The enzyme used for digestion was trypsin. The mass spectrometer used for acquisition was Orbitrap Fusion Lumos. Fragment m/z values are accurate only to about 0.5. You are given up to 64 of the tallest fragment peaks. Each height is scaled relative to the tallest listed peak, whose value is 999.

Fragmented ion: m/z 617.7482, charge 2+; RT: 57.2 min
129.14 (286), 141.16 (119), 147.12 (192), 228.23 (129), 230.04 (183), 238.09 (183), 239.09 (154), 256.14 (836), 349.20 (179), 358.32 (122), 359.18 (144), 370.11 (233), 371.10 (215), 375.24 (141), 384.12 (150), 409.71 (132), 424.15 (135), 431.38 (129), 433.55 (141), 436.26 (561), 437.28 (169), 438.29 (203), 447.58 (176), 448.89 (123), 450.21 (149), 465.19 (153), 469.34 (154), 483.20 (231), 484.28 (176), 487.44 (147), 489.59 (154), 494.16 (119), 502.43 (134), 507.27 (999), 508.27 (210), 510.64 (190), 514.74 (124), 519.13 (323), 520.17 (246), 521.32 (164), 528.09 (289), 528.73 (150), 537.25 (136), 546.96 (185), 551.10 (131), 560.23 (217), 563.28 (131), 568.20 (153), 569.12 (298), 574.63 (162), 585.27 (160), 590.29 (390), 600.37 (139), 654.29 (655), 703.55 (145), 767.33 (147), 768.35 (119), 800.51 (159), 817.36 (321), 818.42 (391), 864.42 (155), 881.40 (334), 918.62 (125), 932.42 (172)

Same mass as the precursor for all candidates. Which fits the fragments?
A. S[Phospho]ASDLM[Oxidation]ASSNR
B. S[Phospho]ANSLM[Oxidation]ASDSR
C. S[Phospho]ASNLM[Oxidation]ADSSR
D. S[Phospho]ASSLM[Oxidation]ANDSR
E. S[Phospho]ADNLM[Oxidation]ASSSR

S[Phospho]ADNLM[Oxidation]ASSSR, choice E. Matches (b and y ions) = 1 for A, 1 for B, 2 for C, 1 for D and 8 for E.

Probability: 99%
Fragment matches: y5 = 507.27 | b3-H3PO4 = 256.14 | y6 = 654.29 | y4 = 436.26 | y8 = 881.40 | b4-H3PO4 = 370.11 | b5-H3PO4 = 483.20 | y5 isotope = 508.27 | y3 = 349.20 | y4 isotope = 437.28 | y8-NH3 = 864.42 | b2 = 239.09 | b4-H2O = 450.21 | y7 = 767.33 | b5-H2O = 563.28 | b2-H3PO4 = 141.16